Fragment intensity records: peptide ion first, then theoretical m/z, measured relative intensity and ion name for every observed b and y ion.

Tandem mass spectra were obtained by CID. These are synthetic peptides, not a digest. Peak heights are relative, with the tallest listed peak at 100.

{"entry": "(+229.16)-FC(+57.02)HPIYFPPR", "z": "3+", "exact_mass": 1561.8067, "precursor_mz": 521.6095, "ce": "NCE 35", "data": [[175.119,2,"y1"],[272.172,1,"y2"],[337.668,15,"b3^2+"],[369.224,16,"y3"],[377.239,2,"b1"],[386.194,7,"b4^2+"],[442.736,45,"b5^2+"],[445.250,46,"y7^2+"],[513.780,2,"y8^2+"],[524.268,2,"b6^2+"],[537.269,8,"b2"],[597.802,12,"b7^2+"],[646.328,11,"b8^2+"],[674.328,91,"b3"],[679.356,100,"y5"],[792.440,9,"y6"],[889.493,10,"y7"]]}

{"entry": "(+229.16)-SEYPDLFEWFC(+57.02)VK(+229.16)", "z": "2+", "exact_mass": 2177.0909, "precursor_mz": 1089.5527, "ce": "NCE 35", "data": [[317.202,3,"b1"],[376.276,19,"y1"],[446.245,43,"b2"],[475.344,9,"y2"],[609.308,45,"b3"],[635.375,25,"y3"],[706.361,3,"b4"],[782.443,29,"y4"],[785.402,2,"y10^2+"],[821.388,100,"b5"],[866.934,2,"y11^2+"],[934.472,26,"b6"],[968.523,48,"y5"],[1097.565,12,"y6"],[1210.583,36,"b8"],[1244.634,26,"y7"],[1357.718,74,"y8"],[1396.662,15,"b9"],[1472.745,6,"y9"],[1543.731,11,"b10"],[1569.797,64,"y10"],[1703.761,7,"b11"],[1732.861,15,"y11"],[1802.830,8,"b12"],[1861.903,4,"y12"]]}

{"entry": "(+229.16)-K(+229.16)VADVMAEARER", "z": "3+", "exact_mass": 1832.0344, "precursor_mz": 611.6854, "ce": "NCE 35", "data": [[175.119,4,"y1"],[230.635,6,"y3^2+"],[266.154,10,"y4^2+"],[294.218,4,"b1^2+"],[304.162,4,"y2"],[330.675,2,"y5^2+"],[343.752,5,"b2^2+"],[366.193,2,"y6^2+"],[379.270,6,"b3^2+"],[431.714,2,"y7^2+"],[436.784,96,"b4^2+"],[481.248,96,"y8^2+"],[486.318,19,"b5^2+"],[531.300,9,"y4"],[538.761,2,"y9^2+"],[551.838,20,"b6^2+"],[574.280,2,"y10^2+"],[587.428,15,"b1"],[651.878,29,"b8^2+"],[660.342,4,"y5"],[686.497,4,"b2"],[687.397,9,"b9^2+"],[731.379,5,"y6"],[757.534,9,"b3"],[765.447,22,"b10^2+"],[829.969,100,"b11^2+"],[862.420,2,"y7"],[872.561,45,"b4"],[961.488,10,"y8"],[971.629,1,"b5"],[1147.552,1,"y10"],[1302.749,4,"b8"]]}

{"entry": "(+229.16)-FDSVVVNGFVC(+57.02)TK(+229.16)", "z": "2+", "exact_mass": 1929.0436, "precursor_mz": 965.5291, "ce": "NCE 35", "data": [[477.323,7,"y2"],[492.266,100,"b2"],[579.298,14,"b3"],[637.354,40,"y3"],[678.366,64,"b4"],[777.434,66,"b5"],[876.503,20,"b6"],[940.512,23,"y6"],[990.546,52,"b7"],[1054.555,60,"y7"],[1153.624,11,"y8"],[1194.636,35,"b9"],[1252.692,38,"y9"],[1293.704,53,"b10"],[1438.793,15,"y11"]]}

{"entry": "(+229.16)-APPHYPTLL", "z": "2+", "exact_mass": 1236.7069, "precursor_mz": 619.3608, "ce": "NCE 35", "data": [[245.186,4,"y2"],[301.207,7,"b1"],[316.690,16,"b4^2+"],[346.234,1,"y3"],[398.260,30,"b2"],[443.286,51,"y4"],[446.748,6,"b6^2+"],[495.313,8,"b3"],[497.271,27,"b7^2+"],[553.813,47,"b8^2+"],[606.350,18,"y5"],[632.372,29,"b4"],[795.435,100,"b5"],[937.514,5,"y8"]]}

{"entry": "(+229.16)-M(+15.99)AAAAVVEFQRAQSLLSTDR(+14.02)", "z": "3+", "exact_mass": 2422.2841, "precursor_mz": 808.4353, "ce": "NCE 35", "data": [[304.162,3,"y2"],[359.708,2,"y6^2+"],[377.206,10,"b1"],[405.209,3,"y3"],[448.243,4,"b2"],[467.254,2,"y8^2+"],[492.241,9,"y4"],[502.772,5,"y9^2+"],[519.280,6,"b3"],[580.823,7,"y10^2+"],[590.317,6,"b4"],[605.325,11,"y5"],[644.852,10,"y11^2+"],[661.354,16,"b5"],[710.384,15,"b11^2+"],[718.409,50,"y6"],[745.903,9,"b12^2+"],[760.422,28,"b6"],[782.908,51,"y13^2+"],[805.441,52,"y7"],[809.932,2,"b13^2+"],[832.442,10,"y14^2+"],[853.448,13,"b14^2+"],[859.491,8,"b7"],[881.976,20,"y15^2+"],[909.990,14,"b15^2+"],[917.495,36,"y16^2+"],[933.500,10,"y8"],[953.013,30,"y17^2+"],[966.532,25,"b16^2+"],[988.534,49,"b8"],[1004.537,19,"y9"],[1010.048,8,"b17^2+"],[1024.050,73,"y19^2+"],[1060.572,12,"b18^2+"],[1118.086,100,"b19^2+"],[1135.602,25,"b9"],[1160.638,1,"y10"],[1263.661,2,"b10"],[1419.762,2,"b11"],[1490.799,2,"b12"]]}

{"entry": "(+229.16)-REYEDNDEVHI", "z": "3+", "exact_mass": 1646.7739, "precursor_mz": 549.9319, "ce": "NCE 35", "data": [[258.161,1,"b2^2+"],[269.161,13,"y2"],[368.229,9,"y3"],[404.214,5,"b4^2+"],[461.727,41,"b5^2+"],[485.709,1,"y8^2+"],[497.272,35,"y4"],[515.314,1,"b2"],[518.748,2,"b6^2+"],[567.241,3,"y9^2+"],[576.262,30,"b7^2+"],[631.762,3,"y10^2+"],[640.783,92,"b8^2+"],[690.317,100,"b9^2+"],[726.342,6,"y6"],[758.847,18,"b10^2+"],[841.369,1,"y7"],[922.447,1,"b5"],[1280.559,2,"b8"]]}

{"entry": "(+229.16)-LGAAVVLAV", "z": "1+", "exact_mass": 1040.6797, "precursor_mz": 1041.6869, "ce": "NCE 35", "data": [[343.254,2,"b1"],[400.276,4,"b2"],[471.313,10,"b3"],[542.350,26,"b4"],[641.418,53,"b5"],[642.419,2,"y7"],[740.487,86,"b6"],[853.571,97,"b7"],[924.608,100,"b8"]]}

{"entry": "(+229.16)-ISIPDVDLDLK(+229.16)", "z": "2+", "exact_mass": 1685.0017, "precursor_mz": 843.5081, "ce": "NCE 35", "data": [[343.254,12,"b1"],[376.276,8,"y1"],[430.286,32,"b2"],[489.360,52,"y2"],[543.370,34,"b3"],[572.327,2,"y8^2+"],[604.387,6,"y3"],[717.471,33,"y4"],[755.450,30,"b5"],[832.498,4,"y5"],[854.518,3,"b6"],[931.566,31,"y6"],[969.545,28,"b7"],[1046.593,3,"y7"],[1082.630,3,"b8"],[1143.646,100,"y8"],[1197.656,39,"b9"],[1256.730,5,"y9"],[1310.740,5,"b10"],[1343.762,20,"y10"]]}

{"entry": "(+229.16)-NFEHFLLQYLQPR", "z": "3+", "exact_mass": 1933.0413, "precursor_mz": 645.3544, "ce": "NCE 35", "data": [[272.172,27,"y2"],[344.213,1,"b1"],[379.195,71,"b4^2+"],[400.230,31,"y3"],[402.722,1,"y6^2+"],[452.729,100,"b5^2+"],[459.264,2,"y7^2+"],[491.282,3,"b2"],[509.271,92,"b6^2+"],[513.314,36,"y4"],[515.806,2,"y8^2+"],[565.813,53,"b7^2+"],[589.340,6,"y9^2+"],[620.324,23,"b3"],[629.843,87,"b8^2+"],[657.870,2,"y10^2+"],[676.378,54,"y5"],[711.374,66,"b9^2+"],[757.383,27,"b4"],[767.916,48,"b10^2+"],[804.436,65,"y6"],[831.946,72,"b11^2+"],[880.472,2,"b12^2+"],[904.451,4,"b5"],[917.520,49,"y7"],[1017.536,4,"b6"],[1030.604,24,"y8"],[1130.620,4,"b7"],[1177.673,5,"y9"]]}

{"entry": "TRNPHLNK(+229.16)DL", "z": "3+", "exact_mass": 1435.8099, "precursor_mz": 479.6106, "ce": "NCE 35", "data": [[247.129,5,"y2"],[258.156,11,"b2"],[303.659,90,"b5^2+"],[360.201,58,"b6^2+"],[372.199,21,"b3"],[416.260,42,"y5^2+"],[417.222,74,"b7^2+"],[469.252,21,"b4"],[484.790,16,"y6^2+"],[533.316,26,"y7^2+"],[590.338,16,"y8^2+"],[604.387,47,"y3"],[606.311,100,"b5"],[653.365,5,"b9^2+"],[718.430,100,"y4"],[719.395,37,"b6"],[831.514,42,"y5"]]}